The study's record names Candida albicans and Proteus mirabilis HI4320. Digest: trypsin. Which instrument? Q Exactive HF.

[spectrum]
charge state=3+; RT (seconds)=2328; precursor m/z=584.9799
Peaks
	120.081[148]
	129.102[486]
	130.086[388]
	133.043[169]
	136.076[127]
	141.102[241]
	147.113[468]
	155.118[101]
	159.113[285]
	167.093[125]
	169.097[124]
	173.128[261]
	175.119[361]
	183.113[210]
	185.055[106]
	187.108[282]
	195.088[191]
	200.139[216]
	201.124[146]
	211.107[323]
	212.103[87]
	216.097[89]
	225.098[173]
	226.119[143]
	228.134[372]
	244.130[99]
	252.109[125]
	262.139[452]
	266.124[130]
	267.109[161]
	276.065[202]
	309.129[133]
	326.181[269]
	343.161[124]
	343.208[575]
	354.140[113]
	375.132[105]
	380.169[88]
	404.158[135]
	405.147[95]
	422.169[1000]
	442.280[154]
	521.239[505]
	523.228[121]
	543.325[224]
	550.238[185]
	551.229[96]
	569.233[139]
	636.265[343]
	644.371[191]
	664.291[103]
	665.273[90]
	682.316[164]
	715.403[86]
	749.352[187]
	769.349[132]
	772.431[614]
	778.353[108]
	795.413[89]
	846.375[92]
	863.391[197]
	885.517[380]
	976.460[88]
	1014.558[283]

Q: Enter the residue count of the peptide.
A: Its length is 17 residues.

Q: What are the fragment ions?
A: {"772.431": "y8", "343.208": "y3", "885.517": "y9", "175.119": "y1", "159.113": "a2", "1014.558": "y10", "187.108": "b2", "326.181": "y3-NH3", "543.325": "y5", "644.371": "y6", "442.280": "y4", "169.097": "b2-H2O", "354.140": "SHE internal", "715.403": "y7"}

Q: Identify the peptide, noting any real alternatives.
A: VSLSQSHEIGATTVPAR (confidence 0.99)

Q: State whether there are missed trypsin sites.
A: There are none.

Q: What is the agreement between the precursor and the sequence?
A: Calc. m/z 584.9795, error +0.7 ppm.

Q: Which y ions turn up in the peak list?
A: y1, y3, y4, y5, y6, y7, y8, y9 and y10.